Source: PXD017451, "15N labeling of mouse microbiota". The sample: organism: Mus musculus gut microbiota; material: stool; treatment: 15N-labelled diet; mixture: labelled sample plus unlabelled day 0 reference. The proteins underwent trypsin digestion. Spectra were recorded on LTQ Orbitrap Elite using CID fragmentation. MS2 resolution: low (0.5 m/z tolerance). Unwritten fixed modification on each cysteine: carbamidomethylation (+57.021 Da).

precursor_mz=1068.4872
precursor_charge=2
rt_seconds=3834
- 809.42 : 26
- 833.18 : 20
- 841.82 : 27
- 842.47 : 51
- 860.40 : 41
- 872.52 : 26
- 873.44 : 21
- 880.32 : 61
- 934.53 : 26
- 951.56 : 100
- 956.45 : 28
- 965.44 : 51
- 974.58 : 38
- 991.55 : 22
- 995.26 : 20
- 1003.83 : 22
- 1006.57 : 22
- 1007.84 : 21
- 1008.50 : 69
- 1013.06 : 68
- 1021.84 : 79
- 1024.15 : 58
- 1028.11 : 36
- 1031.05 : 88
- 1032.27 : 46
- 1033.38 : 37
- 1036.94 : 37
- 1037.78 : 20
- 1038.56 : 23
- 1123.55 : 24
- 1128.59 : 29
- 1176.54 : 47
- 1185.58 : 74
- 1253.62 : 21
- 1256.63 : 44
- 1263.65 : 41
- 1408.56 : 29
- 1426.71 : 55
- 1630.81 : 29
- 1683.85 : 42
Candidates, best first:
#1 TLHPDNMAAGPASYGFTDTLG [very strong]
Elemental formula: C93H138N24O32S
Calculated monoisotopic mass: 2134.9630 Da
Precursor mass error: -1.5 ppm
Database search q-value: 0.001
Peak annotations:
b7: 809.42
y8: 873.44
b8: 880.32
b9-NH3: 934.53
b9: 951.56
b19++: 974.58
b10-NH3: 991.55
b10: 1008.50
b20++: 1031.05
y11: 1128.59
b12: 1176.54
y12: 1185.58
y13: 1256.63
b13: 1263.65
b14: 1426.71
b16: 1630.81